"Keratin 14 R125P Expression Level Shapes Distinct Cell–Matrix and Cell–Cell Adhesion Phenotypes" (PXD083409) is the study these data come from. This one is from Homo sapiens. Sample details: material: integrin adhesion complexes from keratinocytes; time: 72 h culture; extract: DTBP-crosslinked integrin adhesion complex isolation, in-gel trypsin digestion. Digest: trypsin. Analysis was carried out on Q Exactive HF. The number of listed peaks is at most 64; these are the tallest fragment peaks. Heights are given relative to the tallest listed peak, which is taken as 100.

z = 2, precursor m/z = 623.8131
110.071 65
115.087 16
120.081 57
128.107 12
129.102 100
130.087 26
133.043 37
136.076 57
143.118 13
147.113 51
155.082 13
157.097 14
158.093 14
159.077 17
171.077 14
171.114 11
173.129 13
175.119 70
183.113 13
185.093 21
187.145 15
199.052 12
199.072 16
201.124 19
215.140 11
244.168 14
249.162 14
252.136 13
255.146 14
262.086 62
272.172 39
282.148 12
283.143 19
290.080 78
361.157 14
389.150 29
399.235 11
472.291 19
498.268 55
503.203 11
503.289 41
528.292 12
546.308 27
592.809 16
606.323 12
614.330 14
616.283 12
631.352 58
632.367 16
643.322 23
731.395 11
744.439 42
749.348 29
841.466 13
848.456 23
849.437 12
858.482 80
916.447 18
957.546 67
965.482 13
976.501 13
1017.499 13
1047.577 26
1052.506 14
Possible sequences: {"C(cam)EVNLQGASLR": "99%"}
Modified residues: carbamidomethylation on C1
Molecular formula: C50H87N17O18S
Monoisotopic mass: 1245.6136 Da
Mass error: -1.5 ppm
Share of listed intensity explained: 36%
Cleavages seen: 6 of 10
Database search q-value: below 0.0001
Precursor neutral mass: 1245.612 Da
Order not shown by the fragments: C1-E2, G7-L10
Fragment assignments: y8 (858.482) | b2 (290.080) | y1 (175.119) | y9 (957.546) | a2 (262.086) | y6 (631.352) | y7 (744.439) | y5 (503.289) | a1 (133.043) | b3 (389.150) | y6-17 (614.330) | y1-17 (158.093) | a3 (361.157) | b5 (616.283)